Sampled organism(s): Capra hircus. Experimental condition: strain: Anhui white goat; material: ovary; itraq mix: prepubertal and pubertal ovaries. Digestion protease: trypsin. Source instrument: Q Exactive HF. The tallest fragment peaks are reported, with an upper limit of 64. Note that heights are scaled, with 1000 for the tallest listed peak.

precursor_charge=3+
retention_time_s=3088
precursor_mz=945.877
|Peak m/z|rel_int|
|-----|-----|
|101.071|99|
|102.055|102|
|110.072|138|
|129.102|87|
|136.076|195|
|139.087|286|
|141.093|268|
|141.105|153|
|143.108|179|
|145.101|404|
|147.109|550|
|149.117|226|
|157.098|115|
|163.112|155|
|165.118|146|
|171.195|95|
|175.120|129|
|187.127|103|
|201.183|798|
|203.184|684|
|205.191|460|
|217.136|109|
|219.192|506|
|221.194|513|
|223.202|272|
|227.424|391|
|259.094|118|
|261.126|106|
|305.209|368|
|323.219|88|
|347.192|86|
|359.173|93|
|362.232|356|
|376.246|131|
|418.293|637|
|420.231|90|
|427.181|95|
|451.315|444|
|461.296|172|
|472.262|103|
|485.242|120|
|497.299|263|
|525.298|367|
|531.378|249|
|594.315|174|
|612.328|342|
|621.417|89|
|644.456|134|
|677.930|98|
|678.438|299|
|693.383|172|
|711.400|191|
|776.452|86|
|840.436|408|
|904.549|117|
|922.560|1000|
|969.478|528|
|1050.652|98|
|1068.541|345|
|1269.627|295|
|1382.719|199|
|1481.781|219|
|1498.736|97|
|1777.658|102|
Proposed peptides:
* (itraq8)-GYSVEEVSNLVK(itraq8)PFGGLK(itraq8) - 0.99
Modified residues: an iTRAQ 8-plex tag on the N-terminus, an iTRAQ 8-plex tag on K12 and an iTRAQ 8-plex tag on K18
Cleavages seen: 14 of 17
Annotation:
451.315 → y1
621.417 → y3
678.438 → y4
922.560 → y6
677.930 → y7^2
362.232 → b1
525.298 → b2
612.328 → b3
711.400 → b4
840.436 → b5
969.478 → b6
1068.541 → b7
1269.627 → b9
1382.719 → b10
1481.781 → b11
594.315 → b3-H2O
693.383 → b4-H2O
497.299 → a2
102.055 → immonium E
136.076 → immonium Y
305.209 → whole tag